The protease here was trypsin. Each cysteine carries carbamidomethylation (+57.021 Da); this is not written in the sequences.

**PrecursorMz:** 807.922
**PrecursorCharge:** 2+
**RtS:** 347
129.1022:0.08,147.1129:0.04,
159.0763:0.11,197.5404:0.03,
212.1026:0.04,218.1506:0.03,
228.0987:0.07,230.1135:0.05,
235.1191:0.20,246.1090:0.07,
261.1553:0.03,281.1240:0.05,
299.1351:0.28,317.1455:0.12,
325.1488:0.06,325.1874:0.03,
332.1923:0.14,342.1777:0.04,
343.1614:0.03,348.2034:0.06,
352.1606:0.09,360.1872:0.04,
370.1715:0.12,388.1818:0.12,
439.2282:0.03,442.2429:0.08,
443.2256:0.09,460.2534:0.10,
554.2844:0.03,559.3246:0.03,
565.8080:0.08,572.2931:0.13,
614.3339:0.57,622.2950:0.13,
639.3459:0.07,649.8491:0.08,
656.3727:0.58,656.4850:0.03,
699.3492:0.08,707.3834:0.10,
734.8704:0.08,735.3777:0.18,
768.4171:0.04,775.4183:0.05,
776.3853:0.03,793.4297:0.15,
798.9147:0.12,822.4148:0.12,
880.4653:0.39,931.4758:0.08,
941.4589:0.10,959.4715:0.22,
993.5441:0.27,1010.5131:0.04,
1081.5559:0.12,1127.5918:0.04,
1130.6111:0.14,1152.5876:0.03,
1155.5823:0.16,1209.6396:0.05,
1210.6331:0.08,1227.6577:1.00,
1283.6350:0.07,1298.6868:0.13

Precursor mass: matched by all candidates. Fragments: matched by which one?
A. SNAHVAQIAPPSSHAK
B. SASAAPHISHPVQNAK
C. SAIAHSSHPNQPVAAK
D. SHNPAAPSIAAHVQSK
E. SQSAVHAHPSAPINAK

SASAAPHISHPVQNAK, labeled B.

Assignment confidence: confident
Ion assignments: 147.1129 y1; 218.1506 y2; 332.1923 y3; 460.2534 y4; 559.3246 y5; 656.3727 y6; 793.4297 y7; 880.4653 y8; 993.5441 y9; 1130.6111 y10; 565.8080 y10^2+; 1227.6577 y11; 614.3339 y11^2+; 1298.6868 y12; 649.8491 y12^2+; 159.0763 b2; 246.1090 b3; 317.1455 b4; 388.1818 b5; 622.2950 b7; 735.3777 b8; 822.4148 b9; 959.4715 b10; 1155.5823 b12; 1283.6350 b13; 699.3492 b14^2+; 734.8704 b15^2+; 129.1022 y1-H2O; 442.2429 y4-H2O; 443.2256 y4-NH3; 639.3459 y6-NH3; 1209.6396 y11-H2O; 1210.6331 y11-NH3; 228.0987 b3-H2O; 299.1351 b4-H2O; 370.1715 b5-H2O; 941.4589 b10-H2O; 360.1872 a5; 707.3834 a8; 931.4758 a10; 1127.5918 a12; 798.9147 precursor-H2O^2+; 212.1026 int ASA-H2O; 230.1135 int ASA; 235.1191 int PH; 325.1874 int PVQ; 342.1777 int VQN; 348.2034 int PHI; 439.2282 int PVQN; 572.2931 int PHISH